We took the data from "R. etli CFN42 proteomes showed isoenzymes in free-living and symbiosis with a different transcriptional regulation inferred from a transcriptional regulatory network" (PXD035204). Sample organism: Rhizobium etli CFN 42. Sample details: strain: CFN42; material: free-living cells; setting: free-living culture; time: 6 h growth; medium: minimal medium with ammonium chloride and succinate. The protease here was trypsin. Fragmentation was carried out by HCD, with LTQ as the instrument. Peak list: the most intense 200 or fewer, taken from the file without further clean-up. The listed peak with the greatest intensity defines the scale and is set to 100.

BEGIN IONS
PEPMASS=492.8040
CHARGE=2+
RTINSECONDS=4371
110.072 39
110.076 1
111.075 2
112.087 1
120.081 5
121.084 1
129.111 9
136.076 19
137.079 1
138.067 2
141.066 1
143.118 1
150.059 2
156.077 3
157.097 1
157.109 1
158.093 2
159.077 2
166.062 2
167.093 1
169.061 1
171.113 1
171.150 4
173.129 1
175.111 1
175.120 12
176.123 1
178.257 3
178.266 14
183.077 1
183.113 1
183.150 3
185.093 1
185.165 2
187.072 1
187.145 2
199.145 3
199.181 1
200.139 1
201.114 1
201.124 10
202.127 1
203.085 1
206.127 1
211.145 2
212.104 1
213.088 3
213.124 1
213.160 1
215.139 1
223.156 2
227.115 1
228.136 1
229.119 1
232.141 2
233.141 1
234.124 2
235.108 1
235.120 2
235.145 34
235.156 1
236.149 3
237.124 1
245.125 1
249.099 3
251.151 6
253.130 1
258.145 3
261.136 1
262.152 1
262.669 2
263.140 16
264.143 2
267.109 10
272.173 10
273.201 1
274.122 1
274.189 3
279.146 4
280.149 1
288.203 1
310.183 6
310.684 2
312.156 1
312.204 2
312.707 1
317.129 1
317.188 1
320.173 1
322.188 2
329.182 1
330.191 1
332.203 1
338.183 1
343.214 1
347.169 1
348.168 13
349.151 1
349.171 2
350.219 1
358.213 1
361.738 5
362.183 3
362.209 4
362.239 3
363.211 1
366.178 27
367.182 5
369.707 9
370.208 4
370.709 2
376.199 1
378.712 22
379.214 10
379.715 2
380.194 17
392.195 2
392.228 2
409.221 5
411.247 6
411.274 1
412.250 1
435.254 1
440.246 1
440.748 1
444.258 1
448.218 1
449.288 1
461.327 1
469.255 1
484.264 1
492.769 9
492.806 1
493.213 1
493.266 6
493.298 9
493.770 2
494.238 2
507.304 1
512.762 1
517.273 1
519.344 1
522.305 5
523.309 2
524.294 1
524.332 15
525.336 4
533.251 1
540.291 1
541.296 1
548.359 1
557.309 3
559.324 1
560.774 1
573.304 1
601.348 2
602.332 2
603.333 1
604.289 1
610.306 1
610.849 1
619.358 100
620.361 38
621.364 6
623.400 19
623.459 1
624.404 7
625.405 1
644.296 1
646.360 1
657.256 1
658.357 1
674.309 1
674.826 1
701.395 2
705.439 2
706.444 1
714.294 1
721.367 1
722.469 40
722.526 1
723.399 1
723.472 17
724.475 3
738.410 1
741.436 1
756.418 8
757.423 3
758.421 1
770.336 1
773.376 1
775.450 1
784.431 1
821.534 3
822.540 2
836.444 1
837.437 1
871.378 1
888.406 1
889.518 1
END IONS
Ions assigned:
y1+ +R: 175.12
y2+ +V: 274.19
y3+ +H: 411.25
y4+ +I: 524.33
y4++: 262.67
y5+ +V: 623.40
y5++: 312.20
y6+ +V: 722.47
y6++: 361.74
y7+ +V: 821.53
y7++: 411.27
b2+ +YV: 263.14
b3+ +V: 362.21
y1-H2O+: 157.11
y1-NH3+: 158.09
y4-NH3+: 507.30
y6-NH3+: 705.44
a2+: 235.15
precursor++: 492.81
int(VIH): 350.22
int(VVIH): 449.29
imm(H): 110.07
imm(R-NH3): 112.09
imm(Y): 136.08
imm(H) iso1: 111.08
imm(Y) iso1: 137.08
y1+ iso1: 176.12
a2+ iso1: 236.15
b2+ iso1: 264.14
y5++ iso1: 312.71
y6++ iso1: 362.24
b3+ iso1: 363.21
y3+ iso1: 412.25
y4+ iso1: 525.34
y5+ iso1: 624.40
y5+ iso2: 625.41
y6-NH3+ iso1: 706.44
y6+ iso1: 723.47
y6+ iso2: 724.48
y7+ iso1: 822.54
What it could be:
1. YVVVIHVR (99%)
Modified residues: none; Theoretical neutral mass: 983.5916 Da; Precursor error: +1.8 ppm; Matched intensity: 35%; Bond coverage: 7 of 7; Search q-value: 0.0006; From protein: Hypothetical conserved protein (RHE_PE00010, Q2K005); Order not shown by the fragments: none